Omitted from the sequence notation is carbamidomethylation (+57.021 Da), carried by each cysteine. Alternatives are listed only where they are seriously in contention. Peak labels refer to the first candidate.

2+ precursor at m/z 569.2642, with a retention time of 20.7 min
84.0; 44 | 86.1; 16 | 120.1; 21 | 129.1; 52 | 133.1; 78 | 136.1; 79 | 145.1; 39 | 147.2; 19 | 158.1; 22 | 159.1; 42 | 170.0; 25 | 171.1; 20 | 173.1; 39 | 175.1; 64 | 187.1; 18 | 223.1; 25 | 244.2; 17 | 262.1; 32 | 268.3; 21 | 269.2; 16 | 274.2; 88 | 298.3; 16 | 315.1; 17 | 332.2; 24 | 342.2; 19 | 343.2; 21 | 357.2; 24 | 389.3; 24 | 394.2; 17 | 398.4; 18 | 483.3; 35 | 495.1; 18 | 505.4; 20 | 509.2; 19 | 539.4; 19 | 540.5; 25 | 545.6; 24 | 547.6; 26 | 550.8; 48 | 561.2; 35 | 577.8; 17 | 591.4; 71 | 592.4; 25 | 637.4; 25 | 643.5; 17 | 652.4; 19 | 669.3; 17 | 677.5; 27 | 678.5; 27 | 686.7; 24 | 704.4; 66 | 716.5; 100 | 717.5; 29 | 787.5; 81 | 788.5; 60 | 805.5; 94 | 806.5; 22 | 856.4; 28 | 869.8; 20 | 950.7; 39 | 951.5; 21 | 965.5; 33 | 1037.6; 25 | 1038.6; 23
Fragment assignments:
805.5 → y7
274.2 → y2
591.4 → y5
704.4 → y6
175.1 → y1
173.1 → b2
145.1 → a2
483.3 → y8^2
965.5 → y8
592.4 → y5 13C
389.3 → y3
806.5 → y7 13C
315.1 → b3-H2O
86.1 → Imm-L/I
Top candidate: TACTLSDDVR
Certainty: 0.99
Molecular formula: C44H76N14O19S
Matched intensity: 30%
Neutral mass: 1136.514 Da

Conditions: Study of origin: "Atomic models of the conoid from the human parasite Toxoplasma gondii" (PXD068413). The material is from Toxoplasma gondii. Proteins were cut into peptides with trypsin. Instrument = Orbitrap Eclipse. MS2 resolution: low (0.5 m/z tolerance).